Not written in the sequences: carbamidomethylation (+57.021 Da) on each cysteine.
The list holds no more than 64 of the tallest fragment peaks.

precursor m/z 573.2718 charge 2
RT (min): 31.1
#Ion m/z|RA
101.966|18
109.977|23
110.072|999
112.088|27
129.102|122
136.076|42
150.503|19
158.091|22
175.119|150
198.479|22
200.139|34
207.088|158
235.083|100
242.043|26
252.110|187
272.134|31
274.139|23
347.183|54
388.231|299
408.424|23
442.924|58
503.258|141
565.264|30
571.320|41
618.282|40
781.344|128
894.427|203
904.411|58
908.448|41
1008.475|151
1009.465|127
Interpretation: HNLYDDVGGR, 0.99
Modified residues: none
Chemical formula: C48H72N16O17
Calculated mass: 1144.5261 Da
Intensity explained: 76%
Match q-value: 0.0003
Precursor neutral mass: 1144.529 Da
Order not fixed by the main ion series: V7-G9
Marked peaks:
* 175.119 = y1
* 388.231 = y4
* 503.258 = y5
* 618.282 = y6
* 781.344 = y7
* 894.427 = y8
* 1008.475 = y9
* 252.110 = b2
* 158.091 = y1-NH3
* 272.134 = y3-NH3
* 235.083 = b2-NH3
* 347.183 = b3-H2O
* 110.072 = imm. H
* 112.088 = imm. R-NH3
* 136.076 = imm. Y

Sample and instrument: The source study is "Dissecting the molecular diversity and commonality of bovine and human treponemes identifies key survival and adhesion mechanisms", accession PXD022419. Digested with trypsin. The mass spectrometer used for acquisition was Q Exactive.